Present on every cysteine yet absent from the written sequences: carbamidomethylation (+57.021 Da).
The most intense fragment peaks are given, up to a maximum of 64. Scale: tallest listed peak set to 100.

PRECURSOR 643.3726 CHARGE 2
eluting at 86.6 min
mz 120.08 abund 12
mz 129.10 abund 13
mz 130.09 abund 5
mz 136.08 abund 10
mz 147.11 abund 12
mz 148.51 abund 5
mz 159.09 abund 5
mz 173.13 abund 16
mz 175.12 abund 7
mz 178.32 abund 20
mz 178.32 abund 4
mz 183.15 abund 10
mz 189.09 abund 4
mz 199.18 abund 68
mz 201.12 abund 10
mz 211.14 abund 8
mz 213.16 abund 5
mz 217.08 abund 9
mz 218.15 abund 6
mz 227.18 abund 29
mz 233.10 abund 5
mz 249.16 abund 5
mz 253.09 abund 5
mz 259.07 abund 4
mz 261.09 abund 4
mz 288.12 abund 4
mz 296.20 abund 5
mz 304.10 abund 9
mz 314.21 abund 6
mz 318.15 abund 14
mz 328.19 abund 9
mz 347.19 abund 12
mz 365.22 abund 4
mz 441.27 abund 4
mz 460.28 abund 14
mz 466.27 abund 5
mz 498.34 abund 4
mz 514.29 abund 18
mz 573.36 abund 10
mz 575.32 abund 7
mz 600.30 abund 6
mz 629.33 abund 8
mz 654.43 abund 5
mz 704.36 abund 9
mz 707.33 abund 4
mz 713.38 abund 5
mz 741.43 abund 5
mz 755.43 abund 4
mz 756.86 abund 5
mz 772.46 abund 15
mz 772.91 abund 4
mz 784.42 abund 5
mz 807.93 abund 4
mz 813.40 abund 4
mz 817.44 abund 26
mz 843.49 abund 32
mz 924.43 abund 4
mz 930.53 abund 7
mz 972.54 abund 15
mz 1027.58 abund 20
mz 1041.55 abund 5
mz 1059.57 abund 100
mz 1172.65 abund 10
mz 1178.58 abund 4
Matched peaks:
ion	m/z
y1-H2O	129.10
y1-NH3	130.09
y1	147.11
int. LS-CO	173.13
int. SE-CO	189.09
a2	199.18
int. LS	201.12
int. SE	217.08
b2	227.18
int. SEA	288.12
b3-H2O	296.20
b3	314.21
y3	347.19
y4	460.28
b5	514.29
y5	573.36
b7	713.38
y7-NH3	755.43
y7	772.46
y8	843.49
y9	972.54
y10-H2O	1041.55
y10	1059.57
y11	1172.65
Best candidate: LLSEAQALLAEK (98%)
Mass error: +1.3 ppm
Matched intensity: 59%
Order taken from the database: Q6-A7, A10-E11
Probable co-eluting peptide: MEPILELESAR/2 at m/z 644.34, with y1 175.12, b2 261.09, y5 575.32, y6 704.36, y7 817.44, y8 930.53, y9 1027.58

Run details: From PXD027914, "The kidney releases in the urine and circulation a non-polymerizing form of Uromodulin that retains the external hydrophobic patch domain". Conditions of this sample: organism: Homo sapiens; method: Orbitrap Fusion Lumos, trypsin digest, EThcD. The digest was prepared with trypsin. MS/MS fragmentation: HCD.